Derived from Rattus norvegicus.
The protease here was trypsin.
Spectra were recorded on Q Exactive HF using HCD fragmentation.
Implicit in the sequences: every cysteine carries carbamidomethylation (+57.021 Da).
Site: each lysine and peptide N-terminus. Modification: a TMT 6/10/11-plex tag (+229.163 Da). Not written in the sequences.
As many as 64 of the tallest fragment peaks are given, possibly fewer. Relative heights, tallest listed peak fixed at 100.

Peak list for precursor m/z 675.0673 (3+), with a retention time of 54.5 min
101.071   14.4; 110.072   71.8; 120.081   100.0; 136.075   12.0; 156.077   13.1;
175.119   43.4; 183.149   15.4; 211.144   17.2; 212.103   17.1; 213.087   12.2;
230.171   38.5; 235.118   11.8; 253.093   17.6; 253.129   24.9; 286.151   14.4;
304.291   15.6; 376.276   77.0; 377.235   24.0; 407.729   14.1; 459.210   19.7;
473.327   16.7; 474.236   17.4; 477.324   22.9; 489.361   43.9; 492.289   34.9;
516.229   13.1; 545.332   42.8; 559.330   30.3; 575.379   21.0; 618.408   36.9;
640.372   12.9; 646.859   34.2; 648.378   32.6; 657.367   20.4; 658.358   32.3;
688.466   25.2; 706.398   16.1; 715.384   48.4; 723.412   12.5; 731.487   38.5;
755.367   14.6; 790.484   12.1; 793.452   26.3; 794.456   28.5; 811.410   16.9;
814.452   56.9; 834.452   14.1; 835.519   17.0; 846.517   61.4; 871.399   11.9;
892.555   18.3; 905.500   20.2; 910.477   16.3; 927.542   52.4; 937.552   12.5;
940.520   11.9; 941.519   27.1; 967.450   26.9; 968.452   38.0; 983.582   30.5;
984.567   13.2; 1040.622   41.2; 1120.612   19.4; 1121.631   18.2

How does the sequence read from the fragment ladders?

Precursor (3+) at m/z 675.0673: neutral mass 2022.180 Da.

y ladder, read from the C-terminal end, beginning with water plus a proton (19.018):
y1 376.276: +357.258 = K(+229.16)
y2 489.361: +113.085 = L/I
y3 618.408: +129.047 = E
y4 731.487: +113.079 = L/I
y5 846.517: +115.030 = D
y6 983.582: +137.065 = H
From the final y ion to the whole peptide (MH+): 1039.61 = an unread stretch

Here is the b series, read from the N-terminus and starting from a proton (1.007):
b2 474.236: +473.229 = a gap that may be D + E, after taking off the terminal +229.16 (this step gives no order)
b4 715.384: +241.148 = a gap that may be L/I + Q (this step gives no order)
b5 814.452: +99.068 = V
b6 927.542: +113.090 = L/I
b7 1040.622: +113.080 = L/I

Partial sequence: {473.229}{241.148}VLLHDLELK. L = Leu or Ile.

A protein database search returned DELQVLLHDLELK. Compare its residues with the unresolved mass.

(tmt)-DE weighs 473.232, for the gap of 473.229.
LQ weighs 241.143, for the gap of 241.148.
Peptide mass: 2022.177 Da (calculated).

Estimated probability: 99%
Fragment ions: 101.071 is Imm-Q | 110.072 is Imm-H | 230.171 is whole tag | 376.276 is y(1) | 474.236 is b(2) | 489.361 is y(2) | 492.289 is y(6)++ | 559.330 is a(3) | 618.408 is y(3) | 646.859 is b(9)++ | 715.384 is b(4) | 731.487 is y(4) | 814.452 is b(5) | 846.517 is y(5) | 927.542 is b(6) | 983.582 is y(6) | 1040.622 is b(7)
Likely interfering peptide: LMFTAFLPDSTGSFTR [z=3] - 175.119 is y(1) | 755.367 is y(7) | 793.452 is b(5) | 940.520 is b(6) | 967.450 is y(9)